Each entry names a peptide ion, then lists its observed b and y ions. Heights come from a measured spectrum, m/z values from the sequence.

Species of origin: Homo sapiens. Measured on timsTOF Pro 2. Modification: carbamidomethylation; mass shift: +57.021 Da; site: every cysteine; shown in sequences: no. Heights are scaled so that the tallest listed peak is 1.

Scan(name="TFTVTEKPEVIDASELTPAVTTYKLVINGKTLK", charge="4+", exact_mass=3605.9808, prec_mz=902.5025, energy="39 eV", productMz=[350.171, 361.245, 449.239, 550.287, 566.798, 660.404, 679.330, 680.853, 689.427, 716.372, 739.951, 759.888, 773.488, 789.485, 807.425, 824.409, 872.556, 873.530, 880.951, 924.054, 931.475, 980.596, 985.640, 1015.520, 1033.520, 1045.117, 1088.633, 1113.735, 1115.578, 1124.152, 1132.589, 1181.665, 1245.672, 1247.634, 1276.799, 1400.789, 1478.894], ab=[0.322, 0.433, 0.252, 0.339, 0.406, 0.386, 0.084, 0.252, 0.185, 0.312, 0.362, 0.352, 0.124, 0.168, 0.148, 0.218, 0.221, 1.000, 0.322, 0.561, 0.205, 0.587, 0.030, 0.195, 0.097, 0.258, 0.201, 0.101, 0.409, 0.258, 0.225, 0.255, 0.141, 0.081, 0.164, 0.211, 0.074], label=["b3", "y3", "b4", "b5", "b10(2+)", "y6", "b6", "b12(2+)", "y12(2+)", "b13(2+)", "y13(2+)", "b14(2+)", "y7", "y14(2+)", "b7", "b15(2+)", "y8", "y16(2+)", "b16(2+)", "y17(2+)", "b17(2+)", "y18(2+)", "y9", "b19(2+)", "b9", "y19(2+)", "y20(2+)", "y10", "b21(2+)", "y21(2+)", "b10", "y22(2+)", "b11", "b23(2+)", "y11", "y26(2+)", "y13"])

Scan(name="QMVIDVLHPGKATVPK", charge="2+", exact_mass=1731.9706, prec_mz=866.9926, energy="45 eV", productMz=[244.166, 260.106, 343.234, 359.175, 472.259, 515.319, 587.286, 686.354, 700.435, 797.488, 799.438, 934.547, 936.497, 1047.631, 1146.699, 1261.726, 1374.810], ab=[0.424, 0.515, 0.341, 0.599, 0.379, 0.439, 0.447, 0.849, 0.386, 1.000, 0.417, 0.432, 0.455, 0.402, 0.492, 0.205, 0.068], label=["y2", "b2", "y3", "b3", "b4", "y5", "b5", "b6", "y7", "y8", "b7", "y9", "b8", "y10", "y11", "y12", "y13"])

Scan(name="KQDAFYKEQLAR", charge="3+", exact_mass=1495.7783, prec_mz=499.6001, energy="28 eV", productMz=[443.225, 454.253, 487.299, 563.306, 590.293, 616.341, 620.820, 684.849, 744.436, 753.357, 907.500, 1054.568], ab=[0.269, 0.777, 0.938, 0.492, 0.454, 1.000, 0.508, 0.615, 0.623, 0.292, 0.338, 0.223], label=["b4", "y7(2+)", "y4", "y9(2+)", "b5", "y5", "y10(2+)", "y11(2+)", "y6", "b6", "y7", "y8"])

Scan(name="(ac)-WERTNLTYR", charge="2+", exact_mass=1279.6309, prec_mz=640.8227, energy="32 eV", productMz=[338.182, 439.230, 552.314, 666.357, 767.405, 1052.548], ab=[0.526, 1.000, 0.614, 0.702, 0.743, 0.866], label=["y2", "y3", "y4", "y5", "y6", "y8"])

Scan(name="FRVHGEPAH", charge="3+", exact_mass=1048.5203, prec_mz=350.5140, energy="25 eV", productMz=[270.656, 304.177, 324.148, 324.167, 363.688, 373.683, 403.245, 510.231, 540.304, 597.326, 647.290, 726.368], ab=[0.681, 0.822, 0.502, 1.000, 0.424, 0.654, 0.351, 0.220, 0.225, 0.435, 0.251, 0.173], label=["b4(2+)", "b2", "y6(2+)", "y3", "b6(2+)", "y7(2+)", "b3", "y5", "b4", "b5", "y6", "b6"])

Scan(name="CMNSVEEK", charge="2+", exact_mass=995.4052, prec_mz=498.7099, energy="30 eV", productMz=[276.155, 292.078, 405.198, 493.153, 504.266, 591.298, 705.341, 836.382], ab=[0.608, 0.392, 0.365, 0.365, 0.716, 0.149, 1.000, 0.466], label=["y2", "b2", "y3", "b4", "y4", "y5", "y6", "y7"])

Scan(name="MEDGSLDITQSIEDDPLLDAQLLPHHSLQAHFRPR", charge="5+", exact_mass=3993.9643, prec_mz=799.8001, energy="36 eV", productMz=[261.090, 433.139, 575.341, 624.839, 633.255, 741.895, 748.282, 783.437, 798.437, 861.366, 911.496, 919.008, 954.527, 962.414, 1012.040, 1068.582, 1090.472, 1125.124, 1173.651, 1177.504, 1288.678, 1353.199, 1409.741, 1534.658], ab=[0.395, 0.475, 0.123, 0.414, 0.259, 0.661, 0.364, 0.488, 0.858, 0.457, 0.463, 0.333, 0.451, 0.346, 0.698, 0.395, 0.321, 1.000, 0.395, 0.198, 0.167, 0.352, 0.407, 0.228], label=["b2", "b4", "y4", "y10(2+)", "b6", "y12(2+)", "b7", "y6", "y13(2+)", "b8", "y7", "y15(2+)", "y16(2+)", "b9", "y17(2+)", "y18(2+)", "b10", "y19(2+)", "y20(2+)", "b11", "y22(2+)", "y23(2+)", "y24(2+)", "b14"])

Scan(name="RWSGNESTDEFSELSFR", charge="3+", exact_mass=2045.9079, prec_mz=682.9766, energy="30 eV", productMz=[322.187, 343.188, 365.667, 409.183, 409.219, 430.220, 443.227, 487.241, 517.220, 522.303, 581.742, 601.284, 615.786, 651.346, 655.276, 698.792, 730.327, 738.378, 763.313, 817.359, 819.855, 885.446, 918.406, 936.905, 1014.489, 1033.433, 1129.516, 1162.476, 1230.564, 1309.544, 1525.619], ab=[0.090, 0.145, 0.277, 0.108, 0.474, 0.129, 0.166, 0.102, 0.105, 0.258, 0.160, 0.158, 0.084, 0.279, 0.105, 0.108, 0.176, 1.000, 0.308, 0.081, 0.163, 0.281, 0.108, 0.103, 0.203, 0.181, 0.086, 0.135, 0.056, 0.056, 0.021], label=["y2", "b2", "b6(2+)", "b7(2+)", "y3", "b3", "y7(2+)", "b4", "b9(2+)", "y4", "b10(2+)", "b5", "y10(2+)", "y5", "b11(2+)", "b12(2+)", "b6", "y6", "b13(2+)", "b7", "b14(2+)", "y7", "b8", "b16(2+)", "y8", "b9", "y9", "b10", "y10", "b11", "b13"])